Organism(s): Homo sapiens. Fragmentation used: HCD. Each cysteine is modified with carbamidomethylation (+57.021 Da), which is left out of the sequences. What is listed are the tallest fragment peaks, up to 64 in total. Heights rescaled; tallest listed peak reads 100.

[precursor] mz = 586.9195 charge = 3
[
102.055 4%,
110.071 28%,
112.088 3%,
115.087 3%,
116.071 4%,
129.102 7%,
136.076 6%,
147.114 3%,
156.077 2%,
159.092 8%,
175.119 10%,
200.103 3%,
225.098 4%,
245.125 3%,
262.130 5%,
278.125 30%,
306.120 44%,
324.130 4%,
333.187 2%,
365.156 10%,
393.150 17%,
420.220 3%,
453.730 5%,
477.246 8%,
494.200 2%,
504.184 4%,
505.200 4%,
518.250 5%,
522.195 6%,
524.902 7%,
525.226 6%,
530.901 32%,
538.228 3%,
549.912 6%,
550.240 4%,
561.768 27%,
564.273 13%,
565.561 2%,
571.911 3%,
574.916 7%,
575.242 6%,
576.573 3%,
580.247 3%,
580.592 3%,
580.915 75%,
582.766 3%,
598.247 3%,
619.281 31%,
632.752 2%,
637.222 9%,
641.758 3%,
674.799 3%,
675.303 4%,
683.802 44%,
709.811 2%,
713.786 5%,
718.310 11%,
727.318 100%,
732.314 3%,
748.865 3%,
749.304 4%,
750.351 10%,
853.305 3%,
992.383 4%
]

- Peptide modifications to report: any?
  The answer is yes: cyclisation to pyroglutamate on the N-terminus.

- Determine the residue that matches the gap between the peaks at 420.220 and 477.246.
  Observed difference: 57.026. Matching residue: glycine (G). Residue mass: 57.021.

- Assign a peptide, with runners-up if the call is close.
  [Gln->pyro-Glu]-QGHSEDSERWSGSASR
Estimated probability: 99%

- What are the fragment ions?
  102.055	Imm-E
110.071	Imm-H
112.088	Imm-R-17
159.092	Imm-W
175.119	y1
225.098	HS internal
245.125	y2-17
278.125	a3
306.120	b3
333.187	y3
365.156	a4
393.150	b4
420.220	y4
453.730	y8(2+)
477.246	y5
494.200	a5
504.184	b5-18
505.200	b9(2+)
518.250	y9(2+)
522.195	b5
530.901	y14(3+)
549.912	y15(3+)
561.768	y10(2+)
564.273	y6
580.915	precursor-18(3+)
598.247	b10(2+)
619.281	y11(2+)
632.752	b11-18(2+)
637.222	b6
641.758	b11(2+)
674.799	y12-18(2+)
675.303	y12-18(2+) 13C
683.802	y12(2+)
713.786	b13(2+)
718.310	y13-18(2+)
727.318	y13(2+)
749.304	b14(2+)
750.351	y7